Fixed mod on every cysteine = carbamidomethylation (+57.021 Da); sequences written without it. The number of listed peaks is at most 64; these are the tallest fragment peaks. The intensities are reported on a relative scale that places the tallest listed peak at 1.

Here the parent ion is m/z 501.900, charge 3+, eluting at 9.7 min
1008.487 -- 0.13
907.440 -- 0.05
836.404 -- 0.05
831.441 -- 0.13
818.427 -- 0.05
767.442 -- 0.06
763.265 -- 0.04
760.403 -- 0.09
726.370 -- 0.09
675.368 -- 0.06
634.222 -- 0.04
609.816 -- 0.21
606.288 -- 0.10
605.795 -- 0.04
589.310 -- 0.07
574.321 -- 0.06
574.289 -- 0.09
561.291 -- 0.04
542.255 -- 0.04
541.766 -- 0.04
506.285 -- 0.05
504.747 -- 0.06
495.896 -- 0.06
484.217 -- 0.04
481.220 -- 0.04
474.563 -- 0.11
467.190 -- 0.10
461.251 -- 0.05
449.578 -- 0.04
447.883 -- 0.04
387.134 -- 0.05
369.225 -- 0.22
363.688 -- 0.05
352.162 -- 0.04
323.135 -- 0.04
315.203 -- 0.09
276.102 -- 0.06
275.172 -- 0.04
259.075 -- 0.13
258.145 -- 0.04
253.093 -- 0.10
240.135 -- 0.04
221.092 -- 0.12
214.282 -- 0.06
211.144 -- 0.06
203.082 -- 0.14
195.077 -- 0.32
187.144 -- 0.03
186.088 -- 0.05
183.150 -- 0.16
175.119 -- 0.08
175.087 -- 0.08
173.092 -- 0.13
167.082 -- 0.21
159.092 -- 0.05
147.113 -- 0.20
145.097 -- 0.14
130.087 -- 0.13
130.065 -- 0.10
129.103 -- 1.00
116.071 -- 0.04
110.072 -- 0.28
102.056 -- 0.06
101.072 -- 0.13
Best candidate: QM[Oxidation]QQM[Oxidation]VHQWQK
Certainty: almost certain, 99%
Also possible: none in contention
Modified residues: oxidation on M2 and oxidation on M5 | Molecular formula: C63H98N20O19S2 | Cleavages seen: 6 of 10 | Precursor neutral mass: 1502.678 Da
Ions assigned:
- 101.072: a1
- 110.072: imm(H)
- 129.103: y1-H2O
- 130.087: y1-NH3
- 147.113: y1
- 159.092: imm(W)
- 258.145: y2-NH3
- 259.075: b2-NH3
- 275.172: y2
- 276.102: b2
- 363.688: y5++
- 387.134: b3-NH3
- 461.251: y3
- 495.896: parent-H2O+++
- 542.255: y8-NH3++
- 589.310: y4
- 606.288: y9-NH3++
- 726.370: y5

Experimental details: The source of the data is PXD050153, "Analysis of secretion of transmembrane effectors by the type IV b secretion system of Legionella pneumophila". The specimen is from Legionella pneumophila. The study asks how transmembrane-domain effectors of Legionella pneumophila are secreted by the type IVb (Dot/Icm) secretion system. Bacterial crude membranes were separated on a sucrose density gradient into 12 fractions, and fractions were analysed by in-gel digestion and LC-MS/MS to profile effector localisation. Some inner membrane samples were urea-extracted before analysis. The protease here was trypsin. Which instrument and fragmentation? Q Exactive and HCD.